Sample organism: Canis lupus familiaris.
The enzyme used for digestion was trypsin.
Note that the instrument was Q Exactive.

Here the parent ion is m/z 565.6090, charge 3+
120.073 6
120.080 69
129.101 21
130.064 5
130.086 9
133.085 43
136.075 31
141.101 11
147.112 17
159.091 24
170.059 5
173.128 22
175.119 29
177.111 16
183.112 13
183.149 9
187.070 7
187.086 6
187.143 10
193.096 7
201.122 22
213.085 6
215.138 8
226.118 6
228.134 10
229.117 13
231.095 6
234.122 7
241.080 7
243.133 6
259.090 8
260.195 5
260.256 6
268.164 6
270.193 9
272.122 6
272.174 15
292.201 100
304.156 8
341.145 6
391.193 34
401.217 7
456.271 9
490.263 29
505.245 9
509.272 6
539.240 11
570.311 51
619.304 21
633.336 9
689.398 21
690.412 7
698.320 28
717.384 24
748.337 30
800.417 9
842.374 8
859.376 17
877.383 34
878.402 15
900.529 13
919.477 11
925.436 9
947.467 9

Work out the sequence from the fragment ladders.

At charge 3+, a precursor m/z of 565.6090 gives a neutral mass of 1693.805 Da.

Series: y; read from: C-terminus; start: water plus a proton (19.018):
y1 175.119: +156.101 = R
y2 304.156: +129.037 = E
y3 391.193: +87.037 = S
y4 490.263: +99.070 = V
y5 619.304: +129.041 = E
y6 748.337: +129.033 = E
y7 877.383: +129.046 = E
From the end of the y ladder to the whole peptide (MH+): 817.43 = residues not identified by this step

b ladder, starting at 1.007 for a proton, read from the N-terminus:
b2 270.193: +269.186 = a mass that would fit L/I + R
b3 456.271: +186.078 = W
b4 570.311: +114.040 = N
b5 717.384: +147.073 = F
b7 947.467: +230.083 = a mass that would fit E + T

From b 717.384, y 877.383 and the neutral mass: 101.05 = T

Result: {269.186}WNFTEEEVSER, incomplete where a mass is shown.

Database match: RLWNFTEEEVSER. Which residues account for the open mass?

269.186: RL, 269.185 by calculation
Peptide mass: 1693.806 Da (calculated).

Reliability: 0.99
Peaks accounted for: 120.08 is immonium F; 159.09 is immonium W; 175.12 is y1; 270.19 is b2; 304.16 is y2; 391.19 is y3; 456.27 is b3; 490.26 is y4; 570.31 is b4; 619.30 is y5; 717.38 is b5; 748.34 is y6; 800.42 is b6-H2O; 859.38 is y7-H2O; 877.38 is y7; 919.48 is a7; 947.47 is b7